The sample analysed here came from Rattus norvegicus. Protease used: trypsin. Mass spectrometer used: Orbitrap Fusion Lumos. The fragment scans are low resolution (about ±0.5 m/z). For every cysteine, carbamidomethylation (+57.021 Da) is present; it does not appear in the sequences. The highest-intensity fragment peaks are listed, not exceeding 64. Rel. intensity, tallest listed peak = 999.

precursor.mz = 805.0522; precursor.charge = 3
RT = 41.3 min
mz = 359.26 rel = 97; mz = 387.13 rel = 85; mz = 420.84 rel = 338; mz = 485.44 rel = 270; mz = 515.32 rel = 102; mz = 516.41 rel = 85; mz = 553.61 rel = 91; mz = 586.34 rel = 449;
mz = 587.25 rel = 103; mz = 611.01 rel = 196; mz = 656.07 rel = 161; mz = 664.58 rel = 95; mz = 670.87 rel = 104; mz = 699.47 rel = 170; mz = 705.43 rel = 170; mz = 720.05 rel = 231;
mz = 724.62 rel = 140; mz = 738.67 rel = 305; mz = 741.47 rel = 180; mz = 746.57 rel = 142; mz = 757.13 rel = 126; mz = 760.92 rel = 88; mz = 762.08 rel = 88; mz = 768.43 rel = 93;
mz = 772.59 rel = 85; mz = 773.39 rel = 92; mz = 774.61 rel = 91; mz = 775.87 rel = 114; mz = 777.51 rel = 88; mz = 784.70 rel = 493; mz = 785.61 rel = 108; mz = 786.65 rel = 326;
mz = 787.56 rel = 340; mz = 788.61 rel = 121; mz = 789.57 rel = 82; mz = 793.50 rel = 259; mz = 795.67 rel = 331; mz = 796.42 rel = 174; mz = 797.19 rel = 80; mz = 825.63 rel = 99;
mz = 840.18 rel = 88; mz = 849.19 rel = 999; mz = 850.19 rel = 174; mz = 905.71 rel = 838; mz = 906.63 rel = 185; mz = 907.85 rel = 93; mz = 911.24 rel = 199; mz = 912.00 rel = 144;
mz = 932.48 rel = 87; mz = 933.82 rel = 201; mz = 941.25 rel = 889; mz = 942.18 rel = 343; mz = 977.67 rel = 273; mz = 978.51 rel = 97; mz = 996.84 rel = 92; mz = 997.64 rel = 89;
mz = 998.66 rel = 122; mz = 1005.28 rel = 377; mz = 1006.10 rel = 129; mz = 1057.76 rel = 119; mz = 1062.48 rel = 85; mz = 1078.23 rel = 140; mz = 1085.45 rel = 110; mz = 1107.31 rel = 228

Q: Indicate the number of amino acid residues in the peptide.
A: Length: 21 residues.

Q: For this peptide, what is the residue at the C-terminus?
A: Arginine (R)

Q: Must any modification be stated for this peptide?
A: No reportable modification.

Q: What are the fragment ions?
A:
420.84: y7 2+
485.44: y8 2+ +E
656.07: y11 2+ +NQV
720.05: y12 2+ +Q
784.70: y13 2+ +E
849.19: y14 2+ +E
905.71: y15 2+ +L
941.25: y16 2+ +A
1005.28: y17 2+ +Q
1107.31: y19 2+ +GF
738.67: y19 3+
787.56: b14 2+
387.13: b4-H2O
515.32: b5-H2O
586.34: b6-H2O

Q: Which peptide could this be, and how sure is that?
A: {"EAGFQALEEQNQVEPREPEGR": "firm, 99%"}